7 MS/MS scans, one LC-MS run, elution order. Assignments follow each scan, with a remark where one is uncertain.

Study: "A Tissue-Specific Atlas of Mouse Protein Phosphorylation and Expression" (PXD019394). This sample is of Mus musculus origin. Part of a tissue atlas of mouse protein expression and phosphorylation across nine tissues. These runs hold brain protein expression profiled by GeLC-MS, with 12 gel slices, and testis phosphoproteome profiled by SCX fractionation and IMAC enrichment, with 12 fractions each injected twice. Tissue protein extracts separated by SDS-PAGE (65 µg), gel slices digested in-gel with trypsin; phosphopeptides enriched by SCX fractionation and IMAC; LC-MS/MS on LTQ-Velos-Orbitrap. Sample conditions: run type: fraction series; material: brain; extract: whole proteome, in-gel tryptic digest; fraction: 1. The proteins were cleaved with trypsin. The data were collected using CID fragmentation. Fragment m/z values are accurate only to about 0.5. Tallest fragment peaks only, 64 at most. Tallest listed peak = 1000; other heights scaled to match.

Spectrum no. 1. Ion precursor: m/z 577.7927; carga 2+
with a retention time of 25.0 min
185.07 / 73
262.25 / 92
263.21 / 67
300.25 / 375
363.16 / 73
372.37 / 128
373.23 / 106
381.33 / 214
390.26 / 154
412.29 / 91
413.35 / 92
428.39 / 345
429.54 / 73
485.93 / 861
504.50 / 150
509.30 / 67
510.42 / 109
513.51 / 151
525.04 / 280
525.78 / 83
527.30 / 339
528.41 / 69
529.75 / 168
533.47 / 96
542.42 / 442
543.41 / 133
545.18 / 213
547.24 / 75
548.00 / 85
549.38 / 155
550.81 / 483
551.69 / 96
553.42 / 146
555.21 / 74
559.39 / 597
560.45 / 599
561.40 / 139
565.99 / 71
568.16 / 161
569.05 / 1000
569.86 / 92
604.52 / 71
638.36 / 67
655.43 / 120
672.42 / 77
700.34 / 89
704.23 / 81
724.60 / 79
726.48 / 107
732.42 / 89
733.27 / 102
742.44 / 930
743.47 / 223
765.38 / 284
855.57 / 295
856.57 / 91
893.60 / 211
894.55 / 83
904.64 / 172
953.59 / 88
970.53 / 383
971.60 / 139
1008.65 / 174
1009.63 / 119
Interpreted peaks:
262.25 → y2 +DK
390.26 → y3 +Q
527.30 → y4 +H
655.43 → y5 +Q
742.44 → y6 +S
855.57 → y7 +L
428.39 → y7++
970.53 → y8 +D
485.93 → y8++
542.42 → y9++ +L
185.07 → b2 +AL
300.25 → b3 +D
413.35 → b4 +L
765.38 → b7 +SQH
893.60 → b8 +Q
1008.65 → b9 +D
509.30 → y4-H2O
638.36 → y5-NH3
569.05 → parent-H2O++
528.41 → y4 13C
743.47 → y6 13C
856.57 → y7 13C
894.55 → b8 13C
971.60 → y8 13C
1009.63 → b9 13C
Putative peptide: ALDLSQHQDK
Estimated confidence: 0.99
Theoretical neutral mass: 1153.5728 Da; Explained intensity: 55%; Bonds covered: 9 of 9; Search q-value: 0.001

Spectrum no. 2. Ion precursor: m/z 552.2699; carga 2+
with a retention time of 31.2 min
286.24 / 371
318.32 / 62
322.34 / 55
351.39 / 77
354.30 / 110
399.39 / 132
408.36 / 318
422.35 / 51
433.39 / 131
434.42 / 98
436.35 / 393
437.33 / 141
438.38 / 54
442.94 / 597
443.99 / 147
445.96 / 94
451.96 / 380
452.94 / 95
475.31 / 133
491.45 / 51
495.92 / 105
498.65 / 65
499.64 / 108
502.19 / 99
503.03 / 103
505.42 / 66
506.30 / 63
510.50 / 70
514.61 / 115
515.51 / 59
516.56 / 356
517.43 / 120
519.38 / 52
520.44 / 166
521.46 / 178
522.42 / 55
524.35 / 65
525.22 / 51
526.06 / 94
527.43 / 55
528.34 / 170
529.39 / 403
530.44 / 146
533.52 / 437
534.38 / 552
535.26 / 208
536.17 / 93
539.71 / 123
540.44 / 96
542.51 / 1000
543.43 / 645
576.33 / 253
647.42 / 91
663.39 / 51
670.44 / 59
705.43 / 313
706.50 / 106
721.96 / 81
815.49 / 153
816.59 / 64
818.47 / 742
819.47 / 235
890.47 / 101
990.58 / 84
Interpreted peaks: no assignments
Putative peptide: unassigned

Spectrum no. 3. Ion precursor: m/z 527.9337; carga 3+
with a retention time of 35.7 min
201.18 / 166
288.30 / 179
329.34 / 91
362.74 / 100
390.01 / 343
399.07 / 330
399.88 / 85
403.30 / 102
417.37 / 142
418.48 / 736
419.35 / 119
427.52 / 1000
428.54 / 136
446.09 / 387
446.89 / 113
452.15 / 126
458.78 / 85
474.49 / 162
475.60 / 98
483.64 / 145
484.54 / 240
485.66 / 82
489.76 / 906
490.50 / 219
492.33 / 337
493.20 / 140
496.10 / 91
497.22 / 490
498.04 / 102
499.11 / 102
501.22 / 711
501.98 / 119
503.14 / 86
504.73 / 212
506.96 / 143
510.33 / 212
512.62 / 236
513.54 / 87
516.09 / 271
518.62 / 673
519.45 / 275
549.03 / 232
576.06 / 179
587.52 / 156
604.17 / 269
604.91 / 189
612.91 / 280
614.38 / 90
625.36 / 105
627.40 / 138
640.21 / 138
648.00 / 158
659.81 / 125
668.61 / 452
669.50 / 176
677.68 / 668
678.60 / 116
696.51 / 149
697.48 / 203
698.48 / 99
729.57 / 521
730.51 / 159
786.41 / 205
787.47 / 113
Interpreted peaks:
288.30 → y2 +LR
587.52 → y4 +LE(+57.02)
427.52 → y6++ +EH
549.03 → y8++ +KD
612.91 → y9++ +Q
677.68 → y10++ +E
614.38 → b5
648.00 → b10++
201.18 → a2
Putative peptide: DLEQKDEHLE(+57.02)LR
Estimated confidence: 0.55
Alternative assignments: DLEQKDEH(+57.02)LELR (0.15)
The doubt is over which residue is modified.

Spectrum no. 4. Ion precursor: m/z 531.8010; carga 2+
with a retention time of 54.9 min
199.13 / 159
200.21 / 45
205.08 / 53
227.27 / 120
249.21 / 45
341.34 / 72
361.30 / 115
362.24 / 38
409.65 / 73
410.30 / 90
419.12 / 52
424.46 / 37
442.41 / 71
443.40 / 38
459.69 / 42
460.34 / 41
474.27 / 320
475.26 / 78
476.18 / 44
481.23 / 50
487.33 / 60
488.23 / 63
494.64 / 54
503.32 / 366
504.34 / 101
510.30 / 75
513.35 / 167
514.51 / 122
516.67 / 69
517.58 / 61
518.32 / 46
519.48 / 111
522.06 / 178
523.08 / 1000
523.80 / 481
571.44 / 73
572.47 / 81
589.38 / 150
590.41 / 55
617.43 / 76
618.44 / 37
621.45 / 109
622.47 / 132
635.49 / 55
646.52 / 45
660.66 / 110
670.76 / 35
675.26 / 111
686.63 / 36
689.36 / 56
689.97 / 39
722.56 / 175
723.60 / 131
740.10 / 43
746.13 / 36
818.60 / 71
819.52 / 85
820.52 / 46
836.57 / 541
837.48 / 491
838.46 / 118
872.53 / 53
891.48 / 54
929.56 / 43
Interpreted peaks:
361.30 → y2 +E(+57.02)R
474.27 → y3 +L
621.45 → y4 +F
722.56 → y5 +T
836.57 → y6 +N
227.27 → b2 +LL
341.34 → b3 +N
442.41 → b4 +T
589.38 → b5 +F
818.60 → y6-H2O
819.52 → y6-NH3
571.44 → b5-H2O
572.47 → b5-NH3
523.08 → parent-H2O++
362.24 → y2 13C
475.26 → y3 13C
590.41 → b5 13C
820.52 → y6-NH3 13C
Putative peptide: LLNTFLE(+57.02)R
Estimated confidence: 0.75

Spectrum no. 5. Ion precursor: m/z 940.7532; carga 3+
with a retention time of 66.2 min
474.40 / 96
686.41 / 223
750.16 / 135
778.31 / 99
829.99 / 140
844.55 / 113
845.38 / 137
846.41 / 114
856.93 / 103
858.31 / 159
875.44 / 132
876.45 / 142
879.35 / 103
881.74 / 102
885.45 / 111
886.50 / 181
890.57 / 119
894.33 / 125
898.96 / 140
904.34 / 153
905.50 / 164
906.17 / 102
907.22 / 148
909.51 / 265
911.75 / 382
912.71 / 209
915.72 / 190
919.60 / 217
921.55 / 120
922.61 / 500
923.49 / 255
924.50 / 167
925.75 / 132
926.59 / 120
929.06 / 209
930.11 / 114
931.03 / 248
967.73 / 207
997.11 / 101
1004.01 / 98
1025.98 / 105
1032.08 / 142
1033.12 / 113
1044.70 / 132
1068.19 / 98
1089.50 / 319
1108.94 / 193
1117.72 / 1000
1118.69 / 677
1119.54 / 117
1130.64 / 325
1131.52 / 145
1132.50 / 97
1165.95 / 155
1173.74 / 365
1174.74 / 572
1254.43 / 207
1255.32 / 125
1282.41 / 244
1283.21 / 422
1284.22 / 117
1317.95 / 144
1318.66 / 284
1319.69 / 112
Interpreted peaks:
474.40 → y3 +LWR
686.41 → y5 +PD
894.33 → y14++
1089.50 → y17++ +NEF
1117.72 → y18++ +G
1174.74 → y19++ +I
1254.43 → y20++ +C(+57.02)
1283.21 → y21++ +G
1318.66 → y22++ +A
911.75 → y23+++ +P
886.50 → b9
845.38 → b15++
1068.19 → b19++
922.61 → b17-H2O++
Putative peptide: SPAGC(+57.02)IGNEFQC(+57.02)RPDGN(+0.98)C(+57.02)IPDLWR
Estimated confidence: 0.60
Alternative assignments: SPAGC(+57.02)IGNEFQC(+57.02)RPDGNC(+57.02)IPDLWR as its M+1 isotope (0.10); SPAGC(+57.02)IGN(+0.98)EFQC(+57.02)RPDGNC(+57.02)IPDLWR (0.10); SPAGC(+57.02)IGNEFQ(+0.98)C(+57.02)RPDGNC(+57.02)IPDLWR (0.10)
A deamidated peptide is hard to tell from a heavier isotope of the unmodified one.

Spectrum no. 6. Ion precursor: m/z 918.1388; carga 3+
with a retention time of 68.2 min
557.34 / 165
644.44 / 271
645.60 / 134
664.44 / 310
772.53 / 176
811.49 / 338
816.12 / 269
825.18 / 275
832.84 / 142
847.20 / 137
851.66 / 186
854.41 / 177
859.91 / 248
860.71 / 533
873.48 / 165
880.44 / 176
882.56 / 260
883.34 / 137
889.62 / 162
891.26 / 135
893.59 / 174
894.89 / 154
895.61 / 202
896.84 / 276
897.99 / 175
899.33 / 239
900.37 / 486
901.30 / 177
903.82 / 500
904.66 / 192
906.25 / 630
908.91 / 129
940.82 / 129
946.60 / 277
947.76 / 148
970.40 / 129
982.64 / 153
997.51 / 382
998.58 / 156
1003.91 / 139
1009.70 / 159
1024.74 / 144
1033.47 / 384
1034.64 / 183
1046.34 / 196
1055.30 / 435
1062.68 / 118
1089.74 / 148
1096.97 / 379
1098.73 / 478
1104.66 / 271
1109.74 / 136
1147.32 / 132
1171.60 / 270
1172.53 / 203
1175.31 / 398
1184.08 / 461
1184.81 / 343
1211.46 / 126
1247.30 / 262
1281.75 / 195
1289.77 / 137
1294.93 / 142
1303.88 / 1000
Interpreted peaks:
557.34 → y5
644.44 → y6 +S
772.53 → y7 +Q
946.60 → y9 +SS
1033.47 → y10 +S
1104.66 → y11 +A
1184.08 → y23++
825.18 → b16++
860.71 → b17++ +A
903.82 → b18++ +S
1055.30 → b21++ +SSQ
1098.73 → b22++ +S
1147.32 → b23++ +P
1247.30 → b25++ +EA
1303.88 → b26++ +I
816.12 → b16-H2O++
851.66 → b17-H2O++
1089.74 → b22-H2O++
1294.93 → b26-H2O++
645.60 → y6 13C
1034.64 → y10 13C
Putative peptide: N(+0.98)AQAPLSLTESHLATLASSSQSPEAIK
Estimated confidence: 0.60
Alternative assignments: NAQ(+0.98)APLSLTESHLATLASSSQSPEAIK (0.25)
The doubt is over which residue is modified.

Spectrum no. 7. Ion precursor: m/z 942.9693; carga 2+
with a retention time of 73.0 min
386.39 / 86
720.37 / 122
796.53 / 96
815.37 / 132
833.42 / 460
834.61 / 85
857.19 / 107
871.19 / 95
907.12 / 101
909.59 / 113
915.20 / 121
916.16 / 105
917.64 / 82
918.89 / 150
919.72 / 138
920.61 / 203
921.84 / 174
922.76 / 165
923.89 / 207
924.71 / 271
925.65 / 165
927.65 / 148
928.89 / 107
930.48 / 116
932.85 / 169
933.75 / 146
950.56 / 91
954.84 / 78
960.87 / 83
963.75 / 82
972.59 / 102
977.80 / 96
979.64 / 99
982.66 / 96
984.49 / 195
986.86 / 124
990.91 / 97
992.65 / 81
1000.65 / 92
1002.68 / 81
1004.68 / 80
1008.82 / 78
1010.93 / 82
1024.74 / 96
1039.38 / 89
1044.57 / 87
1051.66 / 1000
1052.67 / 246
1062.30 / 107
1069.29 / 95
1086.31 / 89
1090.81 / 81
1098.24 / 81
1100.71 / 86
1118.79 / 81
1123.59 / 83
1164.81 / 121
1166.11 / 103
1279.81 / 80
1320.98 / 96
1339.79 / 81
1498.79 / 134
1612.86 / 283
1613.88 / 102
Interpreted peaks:
386.39 → y3 +NPR
954.84 → y8
1051.66 → y9 +P
1164.81 → y10 +I
720.37 → b6
833.42 → b7 +I
930.48 → b8 +P
1498.79 → b13
1612.86 → b14 +N
815.37 → b7-H2O
834.61 → b7 13C
1052.67 → y9 13C
1613.88 → b14 13C
Putative peptide: IADEC(+57.02)MIPIENLVNPR as its M+1 isotope
Estimated confidence: 0.70